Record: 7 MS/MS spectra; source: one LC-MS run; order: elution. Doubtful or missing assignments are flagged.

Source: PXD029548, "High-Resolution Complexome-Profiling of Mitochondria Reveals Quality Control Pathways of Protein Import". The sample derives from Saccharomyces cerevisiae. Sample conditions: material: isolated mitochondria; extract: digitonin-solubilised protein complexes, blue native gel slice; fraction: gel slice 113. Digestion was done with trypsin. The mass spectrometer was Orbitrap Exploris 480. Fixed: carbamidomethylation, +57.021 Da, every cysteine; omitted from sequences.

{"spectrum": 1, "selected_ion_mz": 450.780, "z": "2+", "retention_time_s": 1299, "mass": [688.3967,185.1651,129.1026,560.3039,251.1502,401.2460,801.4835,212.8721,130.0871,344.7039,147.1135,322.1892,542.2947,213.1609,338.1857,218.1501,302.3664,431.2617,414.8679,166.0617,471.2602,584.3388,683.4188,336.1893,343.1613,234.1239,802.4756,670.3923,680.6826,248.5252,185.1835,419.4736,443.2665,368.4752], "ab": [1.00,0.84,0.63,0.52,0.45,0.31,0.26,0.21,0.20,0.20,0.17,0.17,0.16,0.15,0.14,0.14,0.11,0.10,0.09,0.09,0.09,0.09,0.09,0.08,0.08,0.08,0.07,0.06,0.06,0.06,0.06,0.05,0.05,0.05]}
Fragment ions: {"147.1135": "y1", "218.1501": "y2", "431.2617": "y4", "560.3039": "y5", "688.3967": "y6", "344.7039": "y6++", "801.4835": "y7", "401.2460": "y7++", "213.1609": "b2", "584.3388": "b5", "129.1026": "y1-H2O", "130.0871": "y1-NH3", "542.2947": "y5-H2O", "670.3923": "y6-H2O", "336.1893": "y6-NH3++", "185.1651": "a2", "343.1613": "int(ENV)", "471.2602": "int(KENV)"}
Peptide call: VLKENVAK
Confidence: 99%
Formula: C40H73N11O12
Calculated mass: 899.5440 Da

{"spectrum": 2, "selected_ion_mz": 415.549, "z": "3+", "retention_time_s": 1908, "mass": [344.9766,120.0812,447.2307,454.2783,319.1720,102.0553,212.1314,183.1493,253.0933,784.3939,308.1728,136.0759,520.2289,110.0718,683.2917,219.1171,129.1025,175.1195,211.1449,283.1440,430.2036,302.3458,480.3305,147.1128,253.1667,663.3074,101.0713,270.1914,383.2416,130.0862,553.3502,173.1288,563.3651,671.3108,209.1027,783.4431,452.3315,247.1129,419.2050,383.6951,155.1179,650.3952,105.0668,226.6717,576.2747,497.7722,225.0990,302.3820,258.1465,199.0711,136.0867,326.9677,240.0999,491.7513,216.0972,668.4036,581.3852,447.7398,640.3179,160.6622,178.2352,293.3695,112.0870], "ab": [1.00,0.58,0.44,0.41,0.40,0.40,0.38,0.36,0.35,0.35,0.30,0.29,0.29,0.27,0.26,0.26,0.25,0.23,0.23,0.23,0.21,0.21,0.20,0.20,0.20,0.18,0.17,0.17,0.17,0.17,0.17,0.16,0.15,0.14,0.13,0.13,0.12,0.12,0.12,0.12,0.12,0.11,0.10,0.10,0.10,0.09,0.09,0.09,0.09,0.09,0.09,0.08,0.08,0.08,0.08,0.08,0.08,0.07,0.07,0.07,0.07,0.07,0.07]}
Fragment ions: {"147.1128": "y1", "383.2416": "y3", "454.2783": "y4", "553.3502": "y5", "783.4431": "y7", "247.1129": "b2", "129.1025": "y1-H2O", "130.0862": "y1-NH3", "447.7398": "y8-NH3++", "219.1171": "a2", "101.0713": "immonium Q", "102.0553": "immonium E", "110.0718": "immonium H"}
Peptide call: M[Oxidation]VSQETVAHVK
Confidence: 90%
Formula: C52H89N15O18S
Calculated mass: 1243.6231 Da
Likely co-fragmented peptide: LRPITSEQGSR (3+, m/z 415.23): y1 175.1195, b2 270.1914, y3 319.1720, y4 447.2307, b4 480.3305, y5 576.2747, y6 663.3074

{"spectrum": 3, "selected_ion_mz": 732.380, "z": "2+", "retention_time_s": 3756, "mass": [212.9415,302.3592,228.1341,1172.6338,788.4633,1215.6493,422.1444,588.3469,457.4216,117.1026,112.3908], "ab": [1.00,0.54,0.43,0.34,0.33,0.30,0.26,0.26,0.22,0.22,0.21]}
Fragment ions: {"588.3469": "y5", "788.4633": "y7", "228.1341": "b2", "1172.6338": "y11-CH4SO"}
Peptide call: VQEAM[Oxidation]TSILNVSR
Confidence: 90%
Formula: C60H106N18O22S
Calculated mass: 1462.7450 Da

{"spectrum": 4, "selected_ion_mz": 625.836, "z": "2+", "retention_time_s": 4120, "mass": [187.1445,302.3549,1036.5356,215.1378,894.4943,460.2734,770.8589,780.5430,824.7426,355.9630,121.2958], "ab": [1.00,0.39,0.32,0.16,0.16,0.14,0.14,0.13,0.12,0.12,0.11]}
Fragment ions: {"460.2734": "y4", "1036.5356": "y9", "215.1378": "b2", "187.1445": "a2"}
Peptide call: TLNGEYIALEK
Confidence: 60%

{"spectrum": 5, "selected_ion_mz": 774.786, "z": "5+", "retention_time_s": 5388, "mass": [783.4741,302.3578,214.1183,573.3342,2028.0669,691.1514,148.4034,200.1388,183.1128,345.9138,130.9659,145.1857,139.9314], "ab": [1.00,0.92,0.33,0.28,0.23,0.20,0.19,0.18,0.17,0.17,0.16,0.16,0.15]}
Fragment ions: {"573.3342": "y5", "783.4741": "y7", "200.1388": "a2"}
Peptide call: QVQDFEENDHPNRVLEHLHSTAFQNTPLSLPTR
Confidence: 60%

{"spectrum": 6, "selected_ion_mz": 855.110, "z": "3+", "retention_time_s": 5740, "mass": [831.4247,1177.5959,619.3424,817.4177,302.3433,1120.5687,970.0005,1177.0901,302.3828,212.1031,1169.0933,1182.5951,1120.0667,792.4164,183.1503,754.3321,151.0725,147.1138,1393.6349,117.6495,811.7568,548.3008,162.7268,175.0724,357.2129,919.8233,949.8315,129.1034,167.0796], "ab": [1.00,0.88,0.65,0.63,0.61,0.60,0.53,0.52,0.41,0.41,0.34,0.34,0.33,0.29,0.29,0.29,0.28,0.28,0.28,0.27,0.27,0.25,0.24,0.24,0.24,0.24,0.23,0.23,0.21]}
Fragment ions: {"147.1138": "y1", "548.3008": "y5", "619.3424": "y6", "831.4247": "y8", "970.0005": "y17++", "1120.0667": "y20++", "1177.0901": "y21++", "817.4177": "y22+++", "129.1034": "y1-H2O", "357.2129": "y3-NH3", "1182.5951": "b11-NH3", "183.1503": "a2", "1120.5687": "y20++ iso1", "1177.5959": "y21++ iso1"}
Peptide call: LPNSNVNIEFATRYLPDASSQVK
Confidence: 90%
Formula: C113H179N31O37
Calculated mass: 2562.3078 Da

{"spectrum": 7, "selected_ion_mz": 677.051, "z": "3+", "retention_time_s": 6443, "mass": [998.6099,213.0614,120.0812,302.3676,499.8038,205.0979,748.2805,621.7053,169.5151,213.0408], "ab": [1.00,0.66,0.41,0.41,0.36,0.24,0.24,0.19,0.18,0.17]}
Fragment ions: {"998.6099": "y9", "499.8038": "y9++", "205.0979": "b2", "120.0812": "immonium F"}
Peptide call: FGLEGLESVVPGIKTLVDR
Confidence: 60%